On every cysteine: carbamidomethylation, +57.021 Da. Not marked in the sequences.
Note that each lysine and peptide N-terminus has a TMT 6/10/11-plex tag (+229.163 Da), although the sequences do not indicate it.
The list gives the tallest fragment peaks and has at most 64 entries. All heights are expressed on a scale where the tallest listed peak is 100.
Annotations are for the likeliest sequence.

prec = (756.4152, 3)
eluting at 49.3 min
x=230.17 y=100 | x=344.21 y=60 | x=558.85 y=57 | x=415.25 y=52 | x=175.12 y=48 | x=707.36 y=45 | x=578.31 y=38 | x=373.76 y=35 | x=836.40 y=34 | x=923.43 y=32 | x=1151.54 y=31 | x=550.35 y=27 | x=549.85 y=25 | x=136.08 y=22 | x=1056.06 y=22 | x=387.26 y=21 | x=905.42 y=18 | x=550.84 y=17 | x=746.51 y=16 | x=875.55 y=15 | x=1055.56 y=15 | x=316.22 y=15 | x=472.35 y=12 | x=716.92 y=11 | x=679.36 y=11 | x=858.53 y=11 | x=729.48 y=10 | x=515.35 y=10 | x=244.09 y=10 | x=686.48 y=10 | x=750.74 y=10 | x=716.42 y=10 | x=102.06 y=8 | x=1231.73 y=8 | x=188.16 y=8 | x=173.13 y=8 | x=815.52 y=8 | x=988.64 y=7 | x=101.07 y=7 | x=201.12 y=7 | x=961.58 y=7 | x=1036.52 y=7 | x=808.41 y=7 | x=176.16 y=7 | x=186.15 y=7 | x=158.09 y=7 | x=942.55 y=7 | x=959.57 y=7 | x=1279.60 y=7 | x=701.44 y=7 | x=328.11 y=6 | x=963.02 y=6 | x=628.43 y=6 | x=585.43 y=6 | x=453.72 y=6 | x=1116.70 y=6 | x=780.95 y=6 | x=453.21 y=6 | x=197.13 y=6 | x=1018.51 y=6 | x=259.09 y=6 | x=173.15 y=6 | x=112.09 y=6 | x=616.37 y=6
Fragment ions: 175.12: y(1); 746.51: y(4); 373.76: y(4)^2; 875.55: y(5); 988.64: y(6); 1116.70: y(7); 558.85: y(7)^2; 1231.73: y(8); 616.37: y(8)^2; 716.42: y(10)^2; 780.95: y(11)^2; 344.21: b(1); 415.25: b(2); 578.31: b(3); 707.36: b(4); 836.40: b(5); 923.43: b(6); 1036.52: b(7); 1151.54: b(8); 1279.60: b(9); 158.09: y(1)-NH3; 515.35: y(2)-NH3; 628.43: y(3)-NH3; 729.48: y(4)-NH3; 858.53: y(5)-NH3; 549.85: y(7)-H2O^2; 905.42: b(6)-H2O; 1018.51: b(7)-H2O; 316.22: a(1); 387.26: a(2); 679.36: a(4); 808.41: a(5); 750.74: p-NH3^3; 173.13: int SL-CO; 201.12: int SL; 244.09: int DQ; 259.09: int EE; 701.44: int ETLK; 101.07: immonium Q; 102.06: immonium E; 112.09: immonium R-NH3; 136.08: immonium Y; 230.17: intact tag; 550.35: y(7)-H2O^2 iso1; 716.92: y(10)^2 iso1
Sequence: NAYEESLDQLETLKR
Reliability: 0.99
PTMs: only the fixed ones
Formula: C93[13C]8H165N23[15N]2O33
Theoretical neutral mass: 2266.2211 Da
Precursor error: +1.2 ppm
Explained intensity: 84%
Bond coverage: 12 of 14
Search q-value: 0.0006
Order not fixed by the main ion series: T12-K14

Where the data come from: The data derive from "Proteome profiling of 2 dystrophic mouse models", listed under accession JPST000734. The material is from Mus musculus. Sample conditions: strain: C57BL/6 background; material: tibialis anterior muscle; health: mixed: healthy and Duchenne muscular dystrophy models; time: 16 weeks of age; multiplexed genotypes: wild type, mdx, mdx52 (3 mice each); fraction: IEF fraction 46. Proteins were cut into peptides with trypsin. The peptide ions were fragmented by HCD; the mass spectrometer was Q Exactive.